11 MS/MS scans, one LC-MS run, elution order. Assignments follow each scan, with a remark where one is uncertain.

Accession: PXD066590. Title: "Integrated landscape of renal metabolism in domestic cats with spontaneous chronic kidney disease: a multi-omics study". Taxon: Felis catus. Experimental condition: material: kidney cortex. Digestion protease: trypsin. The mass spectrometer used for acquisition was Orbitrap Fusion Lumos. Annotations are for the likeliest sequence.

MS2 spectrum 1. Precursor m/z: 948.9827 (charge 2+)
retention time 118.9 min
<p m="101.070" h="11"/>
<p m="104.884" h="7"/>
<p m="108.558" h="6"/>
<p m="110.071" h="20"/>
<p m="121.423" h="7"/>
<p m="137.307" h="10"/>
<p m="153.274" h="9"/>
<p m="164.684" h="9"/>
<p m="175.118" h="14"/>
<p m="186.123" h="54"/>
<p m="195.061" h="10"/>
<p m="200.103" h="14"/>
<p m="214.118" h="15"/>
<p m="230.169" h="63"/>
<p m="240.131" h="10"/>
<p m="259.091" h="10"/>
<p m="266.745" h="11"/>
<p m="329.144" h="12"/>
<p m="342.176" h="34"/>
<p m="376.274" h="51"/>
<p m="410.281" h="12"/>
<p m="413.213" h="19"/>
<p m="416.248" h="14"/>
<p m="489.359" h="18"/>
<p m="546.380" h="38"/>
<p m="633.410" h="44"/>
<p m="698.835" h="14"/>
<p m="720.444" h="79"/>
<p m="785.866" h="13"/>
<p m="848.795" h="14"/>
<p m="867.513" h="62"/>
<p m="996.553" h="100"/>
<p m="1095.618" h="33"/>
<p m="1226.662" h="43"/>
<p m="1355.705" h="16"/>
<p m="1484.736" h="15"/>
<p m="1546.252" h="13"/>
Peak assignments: 101.07 Imm-Q, 186.12 a_2, 200.10 internal QA, 214.12 b_2, 230.17 tag ion, 259.09 internal EE, 329.14 internal QAE, 342.18 b_3, 376.27 y_1, 413.21 b_4, 489.36 y_2, 546.38 y_3, 633.41 y_4, 720.44 y_5, 867.51 y_6, 996.55 y_7, 1095.62 y_8, 1226.66 y_9, 1355.71 y_10, 1484.74 y_11
Best hit: NVQAEEMVEFSSGLK[+229.1629] (0.99)
Source protein: ATP synthase subunit alpha (ATP5F1A, A0ABI7YD11)
Precursor neutral mass: 1895.951 Da
Order not fixed by the main ion series: N1-V2

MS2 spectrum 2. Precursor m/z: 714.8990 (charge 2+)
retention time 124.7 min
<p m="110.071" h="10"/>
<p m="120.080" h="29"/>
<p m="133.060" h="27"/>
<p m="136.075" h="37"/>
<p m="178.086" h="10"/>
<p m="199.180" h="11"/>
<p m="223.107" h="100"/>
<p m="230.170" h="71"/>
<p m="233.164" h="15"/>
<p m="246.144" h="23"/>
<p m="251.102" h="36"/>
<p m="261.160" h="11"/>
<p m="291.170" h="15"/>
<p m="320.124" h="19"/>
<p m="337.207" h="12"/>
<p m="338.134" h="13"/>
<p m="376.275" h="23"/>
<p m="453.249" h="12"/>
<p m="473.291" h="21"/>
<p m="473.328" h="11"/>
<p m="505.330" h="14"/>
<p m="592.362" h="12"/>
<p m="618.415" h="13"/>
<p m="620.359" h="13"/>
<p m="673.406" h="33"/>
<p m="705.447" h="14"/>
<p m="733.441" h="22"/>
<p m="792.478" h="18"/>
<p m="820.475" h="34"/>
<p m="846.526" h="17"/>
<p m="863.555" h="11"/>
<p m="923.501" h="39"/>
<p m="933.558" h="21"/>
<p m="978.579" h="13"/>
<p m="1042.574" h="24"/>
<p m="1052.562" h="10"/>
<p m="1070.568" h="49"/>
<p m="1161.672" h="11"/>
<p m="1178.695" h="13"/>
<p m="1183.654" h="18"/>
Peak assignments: 120.08 Imm-F, 133.06 y_1, 136.08 Imm-Y, 223.11 a_2, 230.17 tag ion, 233.16 internal FI-CO, 246.14 y_2, 251.10 b_2, 261.16 internal FI, 320.12 b_3-H2O, 338.13 b_3, 453.25 b_6-H2O++, 473.29 internal DK[+229.1629], 505.33 internal K[+229.1629]F, 618.42 internal K[+229.1629]FI, 620.36 internal DK[+229.1629]F, 673.41 internal SLDK[+229.1629], 733.44 internal LDK[+229.1629]F, 846.53 y_5-NH3, 863.56 y_5, 923.50 b_6, 978.58 y_6, 1042.57 a_7, 1052.56 b_7-H2O, 1070.57 b_7, 1161.67 y_8-NH3, 1178.70 y_8, 1183.65 b_8
Best hit: SYSLDK[+229.1629]FIIN (0.99)
Source protein: 11-beta-hydroxysteroid dehydrogenase 1 (HSD11B1, A0ABI7W8E6)
Precursor neutral mass: 1427.783 Da
Order not fixed by the main ion series: S1-Y2

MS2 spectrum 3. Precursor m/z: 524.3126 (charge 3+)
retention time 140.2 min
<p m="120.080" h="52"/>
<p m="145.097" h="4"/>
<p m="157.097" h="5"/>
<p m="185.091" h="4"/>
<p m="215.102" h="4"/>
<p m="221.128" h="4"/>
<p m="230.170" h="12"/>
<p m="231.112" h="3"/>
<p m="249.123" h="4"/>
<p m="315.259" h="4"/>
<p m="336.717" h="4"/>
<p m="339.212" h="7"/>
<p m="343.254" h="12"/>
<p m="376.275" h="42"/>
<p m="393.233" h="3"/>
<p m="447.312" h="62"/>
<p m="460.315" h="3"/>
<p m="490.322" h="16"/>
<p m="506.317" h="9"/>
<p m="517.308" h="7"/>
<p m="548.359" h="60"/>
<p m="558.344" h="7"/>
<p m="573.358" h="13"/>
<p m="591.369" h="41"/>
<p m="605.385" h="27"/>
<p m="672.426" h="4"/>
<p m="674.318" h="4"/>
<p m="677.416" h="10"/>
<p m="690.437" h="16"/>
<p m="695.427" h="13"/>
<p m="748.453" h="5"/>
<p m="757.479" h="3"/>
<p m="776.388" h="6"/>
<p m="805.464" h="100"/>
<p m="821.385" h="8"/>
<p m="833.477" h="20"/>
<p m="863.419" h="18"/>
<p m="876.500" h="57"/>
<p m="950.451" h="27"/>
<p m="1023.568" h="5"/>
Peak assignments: 120.08 Imm-F, 215.10 internal VD, 221.13 internal FT-CO, 230.17 tag ion, 231.11 internal FT-H2O, 249.12 internal FT, 315.26 a_1, 339.21 y_4-H2O++, 343.25 b_1, 376.28 y_1, 447.31 y_2, 490.32 b_2, 548.36 y_3, 573.36 b_3-H2O, 591.37 b_3, 672.43 b_4-H2O, 677.42 y_4-H2O, 690.44 b_4, 695.43 y_4, 748.45 y_5-H2O, 805.46 b_5, 876.50 b_6, 1023.57 b_7
Best hit: [+229.1629]-IFTVDAFTAK[+229.1629] (0.99)
Source protein: Phenazine biosynthesis like protein domain containing (PBLD, A0ABI7ZBV2)
Precursor neutral mass: 1569.916 Da
Peptide ends: one end was not made by the enzyme
Order not fixed by the main ion series: none

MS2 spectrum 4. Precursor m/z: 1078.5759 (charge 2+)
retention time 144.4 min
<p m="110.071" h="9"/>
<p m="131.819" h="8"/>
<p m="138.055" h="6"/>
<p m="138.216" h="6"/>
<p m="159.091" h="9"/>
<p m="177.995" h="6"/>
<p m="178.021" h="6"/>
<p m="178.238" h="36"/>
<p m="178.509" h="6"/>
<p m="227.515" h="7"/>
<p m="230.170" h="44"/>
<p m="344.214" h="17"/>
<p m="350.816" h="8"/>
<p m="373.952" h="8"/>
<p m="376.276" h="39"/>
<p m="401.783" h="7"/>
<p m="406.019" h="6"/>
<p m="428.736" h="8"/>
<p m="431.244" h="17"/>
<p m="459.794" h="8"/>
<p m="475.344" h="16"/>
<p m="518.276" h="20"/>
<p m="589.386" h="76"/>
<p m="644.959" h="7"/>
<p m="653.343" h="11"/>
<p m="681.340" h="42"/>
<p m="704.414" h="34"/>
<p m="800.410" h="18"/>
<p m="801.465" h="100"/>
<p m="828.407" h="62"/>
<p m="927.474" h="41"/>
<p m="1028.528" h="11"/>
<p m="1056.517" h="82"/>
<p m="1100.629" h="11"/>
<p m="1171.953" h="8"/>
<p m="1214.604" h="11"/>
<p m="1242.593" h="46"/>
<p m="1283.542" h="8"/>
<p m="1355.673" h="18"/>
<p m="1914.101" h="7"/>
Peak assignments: 159.09 Imm-W, 230.17 tag ion, 344.21 b_1, 376.28 y_1, 431.24 b_2, 475.34 y_2, 518.28 b_3, 589.39 y_3, 653.34 a_4, 681.34 b_4, 704.41 y_4, 800.41 a_5, 801.47 y_5, 828.41 b_5, 927.47 b_6, 1028.53 a_7, 1056.52 b_7, 1100.63 y_7, 1214.60 a_8, 1242.59 b_8, 1355.67 b_9
Best hit: [+229.1629]-NSSYFVEWIPN[+0.9840]NVK[+229.1629] (0.99)
Precursor neutral mass: 2155.137 Da
Order not fixed by the main ion series: none

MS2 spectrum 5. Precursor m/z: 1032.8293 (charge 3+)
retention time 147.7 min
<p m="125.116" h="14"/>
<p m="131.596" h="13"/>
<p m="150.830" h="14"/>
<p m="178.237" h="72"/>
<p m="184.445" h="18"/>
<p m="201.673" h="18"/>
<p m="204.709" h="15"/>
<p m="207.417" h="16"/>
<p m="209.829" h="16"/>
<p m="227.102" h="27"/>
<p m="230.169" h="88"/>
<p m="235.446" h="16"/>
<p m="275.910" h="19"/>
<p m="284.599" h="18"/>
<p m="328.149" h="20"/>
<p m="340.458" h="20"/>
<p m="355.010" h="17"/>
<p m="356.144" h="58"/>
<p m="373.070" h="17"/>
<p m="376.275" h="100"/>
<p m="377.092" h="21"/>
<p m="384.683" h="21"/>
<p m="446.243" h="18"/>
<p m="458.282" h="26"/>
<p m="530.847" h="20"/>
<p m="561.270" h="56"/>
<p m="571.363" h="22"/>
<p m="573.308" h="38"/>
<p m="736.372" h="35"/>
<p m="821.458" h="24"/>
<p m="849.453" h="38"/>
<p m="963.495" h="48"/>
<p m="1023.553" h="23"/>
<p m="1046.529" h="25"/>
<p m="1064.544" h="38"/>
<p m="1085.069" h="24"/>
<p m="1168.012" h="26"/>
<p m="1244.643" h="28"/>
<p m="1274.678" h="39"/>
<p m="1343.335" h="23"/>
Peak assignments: 230.17 tag ion, 356.14 internal PEE, 376.28 y_1, 458.28 b_2, 573.31 b_3, 736.37 b_4, 821.46 a_5, 849.45 b_5, 963.50 b_6, 1046.53 b_7-H2O, 1064.54 b_7, 1274.68 b_9
Best hit: [+229.1629]-LDDYLNTPLPEEIDANTC[+57.0215]GDEDK[+229.1629] via the M+1 peak (0.85)
Source protein: Chloride intracellular channel protein (CLIC5, A0ABI7Z8C3)
Precursor neutral mass: 3095.466 Da (M+1 peak)
Order not fixed by the main ion series: L1-D2, P8-L9, P10-D22

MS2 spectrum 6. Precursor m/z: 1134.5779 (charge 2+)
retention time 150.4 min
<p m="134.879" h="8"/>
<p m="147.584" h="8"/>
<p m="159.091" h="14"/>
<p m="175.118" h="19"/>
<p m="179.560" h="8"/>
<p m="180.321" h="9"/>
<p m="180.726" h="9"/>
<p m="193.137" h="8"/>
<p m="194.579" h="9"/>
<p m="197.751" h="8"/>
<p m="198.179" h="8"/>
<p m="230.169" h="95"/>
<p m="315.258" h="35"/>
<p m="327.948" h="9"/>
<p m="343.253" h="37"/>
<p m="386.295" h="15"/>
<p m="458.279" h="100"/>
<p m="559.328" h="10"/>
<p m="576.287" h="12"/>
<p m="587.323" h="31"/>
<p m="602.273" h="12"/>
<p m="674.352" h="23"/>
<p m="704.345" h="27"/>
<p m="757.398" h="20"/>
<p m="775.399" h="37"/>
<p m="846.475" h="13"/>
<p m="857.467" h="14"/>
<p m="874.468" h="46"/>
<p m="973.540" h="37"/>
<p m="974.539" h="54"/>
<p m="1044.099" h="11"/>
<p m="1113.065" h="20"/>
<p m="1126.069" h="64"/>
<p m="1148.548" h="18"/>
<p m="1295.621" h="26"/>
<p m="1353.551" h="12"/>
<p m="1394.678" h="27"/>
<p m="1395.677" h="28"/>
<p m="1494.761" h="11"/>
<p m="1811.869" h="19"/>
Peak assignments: 159.09 Imm-W, 175.12 y_1, 230.17 tag ion, 315.26 a_1, 343.25 b_1, 458.28 b_2, 559.33 a_3, 576.29 y_5, 587.32 b_3, 674.35 b_4, 704.35 y_6, 775.40 b_5, 846.48 a_6, 874.47 b_6, 973.54 b_7, 974.54 b_7 M+1
Best hit: [+229.1629]-LDESTVVFNSLEQGTWGR via the M+1 peak (0.95)
Source protein: Galectin (A0ABI8AAP9)
Precursor neutral mass: 2267.141 Da (M+1 peak)
Order not fixed by the main ion series: F8-E12, G14-G17

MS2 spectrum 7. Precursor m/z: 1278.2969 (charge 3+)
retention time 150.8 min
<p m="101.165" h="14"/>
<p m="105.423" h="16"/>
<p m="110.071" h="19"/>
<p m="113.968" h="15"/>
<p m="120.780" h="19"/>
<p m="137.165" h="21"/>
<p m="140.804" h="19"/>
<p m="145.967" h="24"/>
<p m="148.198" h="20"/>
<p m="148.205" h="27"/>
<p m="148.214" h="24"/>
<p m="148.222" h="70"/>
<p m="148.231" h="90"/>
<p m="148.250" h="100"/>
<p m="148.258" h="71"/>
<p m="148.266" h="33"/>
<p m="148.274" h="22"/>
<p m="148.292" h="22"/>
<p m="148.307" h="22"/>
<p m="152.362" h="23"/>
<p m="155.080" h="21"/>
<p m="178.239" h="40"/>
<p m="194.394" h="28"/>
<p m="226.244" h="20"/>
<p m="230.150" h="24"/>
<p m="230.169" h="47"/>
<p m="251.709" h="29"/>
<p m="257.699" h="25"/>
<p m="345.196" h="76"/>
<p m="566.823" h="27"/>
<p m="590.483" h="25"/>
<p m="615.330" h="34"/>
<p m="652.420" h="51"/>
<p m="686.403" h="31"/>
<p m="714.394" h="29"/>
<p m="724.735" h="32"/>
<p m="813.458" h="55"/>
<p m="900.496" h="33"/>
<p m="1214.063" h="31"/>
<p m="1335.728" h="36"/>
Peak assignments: 110.07 Imm-H, 230.17 tag ion, 345.20 b_1, 615.33 b_4, 652.42 y_3, 686.40 a_5, 714.39 b_5, 813.46 b_6, 900.50 b_7, 1214.06 b_20++, 1335.73 y_9
Best hit: [+229.1629]-N[+0.9840]GVNVVSGPVFDYNYDGHFDAPNEITEYIK[+229.1629] (0.90)
Source protein: Ectonucleotide pyrophosphatase/phosphodiesterase family member 3 (ENPP3, A0ABI7XG65)
Precursor neutral mass: 3831.869 Da
Order not fixed by the main ion series: G2-N4, G8-D20, P22-E27, Y28-K30

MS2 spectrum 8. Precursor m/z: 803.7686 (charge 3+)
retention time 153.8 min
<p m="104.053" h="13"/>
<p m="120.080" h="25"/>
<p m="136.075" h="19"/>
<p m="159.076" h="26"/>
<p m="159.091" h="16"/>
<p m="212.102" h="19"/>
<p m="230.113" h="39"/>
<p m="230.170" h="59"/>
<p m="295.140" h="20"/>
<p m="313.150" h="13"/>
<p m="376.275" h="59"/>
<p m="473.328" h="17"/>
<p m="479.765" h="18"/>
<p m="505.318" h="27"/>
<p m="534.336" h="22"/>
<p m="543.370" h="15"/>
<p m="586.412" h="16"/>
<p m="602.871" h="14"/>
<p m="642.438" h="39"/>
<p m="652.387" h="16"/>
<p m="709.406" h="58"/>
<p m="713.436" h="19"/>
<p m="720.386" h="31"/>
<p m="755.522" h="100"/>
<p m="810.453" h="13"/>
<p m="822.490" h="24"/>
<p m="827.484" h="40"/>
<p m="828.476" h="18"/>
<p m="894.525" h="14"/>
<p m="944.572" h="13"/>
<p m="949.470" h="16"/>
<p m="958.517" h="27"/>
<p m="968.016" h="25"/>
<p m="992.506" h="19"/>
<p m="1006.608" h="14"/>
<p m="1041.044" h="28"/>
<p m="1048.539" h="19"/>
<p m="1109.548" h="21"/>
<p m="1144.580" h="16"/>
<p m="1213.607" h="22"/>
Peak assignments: 104.05 Imm-M, 120.08 Imm-F, 230.17 tag ion, 376.28 y_1, 505.32 y_2, 652.39 y_3, 709.41 y_4, 713.44 b_4, 810.45 b_6-NH3, 822.49 y_5, 827.48 b_6, 958.52 b_7, 1006.61 y_7, 1144.58 b_9
Best hit: [+229.1629]-QLIQ[+0.9840]GGMADC[+57.0215]VLALGFEK[+229.1629] (0.55); or [+229.1629]-Q[+0.9840]LIQGGMADC[+57.0215]VLALGFEK[+229.1629] (0.40)
Positional isomers that this scan does not fully resolve.
Source protein: Sterol carrier protein 2 (SCP2, A0ABI7ZBT2)
Precursor neutral mass: 2408.284 Da

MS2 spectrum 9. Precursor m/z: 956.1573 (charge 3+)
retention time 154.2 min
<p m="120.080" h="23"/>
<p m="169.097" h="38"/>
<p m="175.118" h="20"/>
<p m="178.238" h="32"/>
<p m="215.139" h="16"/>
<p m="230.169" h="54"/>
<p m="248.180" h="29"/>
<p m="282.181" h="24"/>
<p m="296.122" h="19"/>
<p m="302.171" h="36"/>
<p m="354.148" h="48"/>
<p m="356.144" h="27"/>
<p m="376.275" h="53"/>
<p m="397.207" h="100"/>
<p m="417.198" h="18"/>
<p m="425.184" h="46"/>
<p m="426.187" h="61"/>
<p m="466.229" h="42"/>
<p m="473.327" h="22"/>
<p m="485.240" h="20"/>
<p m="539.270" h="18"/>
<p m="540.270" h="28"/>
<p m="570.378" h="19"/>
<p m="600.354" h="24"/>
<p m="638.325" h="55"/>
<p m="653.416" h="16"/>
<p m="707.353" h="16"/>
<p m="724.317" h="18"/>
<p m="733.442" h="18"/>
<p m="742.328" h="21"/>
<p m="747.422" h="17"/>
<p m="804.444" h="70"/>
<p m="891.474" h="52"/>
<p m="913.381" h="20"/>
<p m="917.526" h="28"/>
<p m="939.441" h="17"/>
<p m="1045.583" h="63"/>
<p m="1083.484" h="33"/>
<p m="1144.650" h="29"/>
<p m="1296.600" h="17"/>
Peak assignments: 120.08 Imm-F, 175.12 y_1, 230.17 tag ion, 600.35 b_4, 638.33 y_5, 747.42 b_5, 804.44 b_6, 913.38 y_7, 917.53 b_7, 1045.58 b_8, 1083.48 y_9, 1144.65 b_9, 1296.60 y_12
Best hit: [+229.1629]-ELGAFGLQVPSELGGVGLC[+57.0215]N[+0.9840]TQYAR (0.90)
Source protein: Very long-chain specific acyl-CoA dehydrogenase, mitochondrial (ACADVL, A0ABI7XNW4)
Precursor neutral mass: 2865.450 Da
Order not fixed by the main ion series: E1-A4, P10-L13, G14-V16, G17-L18, C19-N20, T21-A24

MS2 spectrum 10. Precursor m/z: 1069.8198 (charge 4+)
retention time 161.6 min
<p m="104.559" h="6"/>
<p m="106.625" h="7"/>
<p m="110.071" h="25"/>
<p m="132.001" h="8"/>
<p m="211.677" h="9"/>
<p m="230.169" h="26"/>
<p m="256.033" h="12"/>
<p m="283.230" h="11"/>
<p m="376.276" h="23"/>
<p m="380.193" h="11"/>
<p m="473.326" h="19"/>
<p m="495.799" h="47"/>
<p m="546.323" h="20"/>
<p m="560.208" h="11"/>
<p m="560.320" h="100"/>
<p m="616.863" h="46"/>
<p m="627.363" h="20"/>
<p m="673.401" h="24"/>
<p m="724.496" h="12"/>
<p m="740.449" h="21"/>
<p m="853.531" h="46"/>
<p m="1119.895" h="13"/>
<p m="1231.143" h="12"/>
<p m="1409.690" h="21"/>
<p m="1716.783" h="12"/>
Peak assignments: 110.07 Imm-H, 230.17 tag ion, 376.28 y_1, 380.19 internal LHE, 495.80 b_7++, 560.32 b_8++, 616.86 b_9++, 627.36 b_4, 673.40 b_10++, 740.45 b_5, 853.53 b_6
Best hit: [+229.1629]-TPAQLLHEIILVDDDSDFDDLK[+229.1629]GELEEYVQK[+229.1629] via the M+1 peak (0.90)
Source protein: Polypeptide N-acetylgalactosaminyltransferase (GALNT11, A0ABI7ZUJ1)
Precursor neutral mass: 4275.250 Da (M+1 peak)
Order not fixed by the main ion series: T1-Q4, L11-Q30

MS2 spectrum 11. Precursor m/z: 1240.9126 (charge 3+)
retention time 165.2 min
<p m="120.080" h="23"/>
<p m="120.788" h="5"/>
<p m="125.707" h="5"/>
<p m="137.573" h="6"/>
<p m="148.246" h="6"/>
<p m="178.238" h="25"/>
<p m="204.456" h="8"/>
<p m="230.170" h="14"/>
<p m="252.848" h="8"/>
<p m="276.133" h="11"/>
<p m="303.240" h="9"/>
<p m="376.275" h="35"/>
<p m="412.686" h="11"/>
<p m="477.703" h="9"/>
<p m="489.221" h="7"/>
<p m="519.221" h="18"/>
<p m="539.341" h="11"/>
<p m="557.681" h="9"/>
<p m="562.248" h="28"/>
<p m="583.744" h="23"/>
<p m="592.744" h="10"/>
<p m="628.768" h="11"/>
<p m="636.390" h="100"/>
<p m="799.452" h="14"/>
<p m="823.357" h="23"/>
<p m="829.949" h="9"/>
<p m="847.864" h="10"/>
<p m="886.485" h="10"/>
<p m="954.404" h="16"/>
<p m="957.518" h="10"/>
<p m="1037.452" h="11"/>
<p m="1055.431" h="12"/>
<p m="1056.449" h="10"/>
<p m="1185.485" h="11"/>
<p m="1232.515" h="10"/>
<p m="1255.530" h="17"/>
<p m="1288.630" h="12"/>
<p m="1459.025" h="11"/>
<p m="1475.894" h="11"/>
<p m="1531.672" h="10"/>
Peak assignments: 120.08 Imm-F, 230.17 tag ion, 276.13 internal FQ, 376.28 y_1, 539.34 y_2, 562.25 b_3, 636.39 y_3, 799.45 y_4, 823.36 b_6, 886.49 y_5, 954.40 b_7, 957.52 y_6, 1037.45 b_8-H2O, 1055.43 b_8, 1255.53 b_10, 1288.63 y_9
Best hit: [+229.1629]-GC[+57.0215]N[+0.9840]GGFMTEAFQYIIDNNGIDSEASYPYK[+229.1629] (0.90)
Source protein: Cathepsin S (CTSS, A0ABI7ZVM4)
Precursor neutral mass: 3719.716 Da
Order not fixed by the main ion series: G1-N3, G4-F6, E9-A10, F11-I20, D21-E23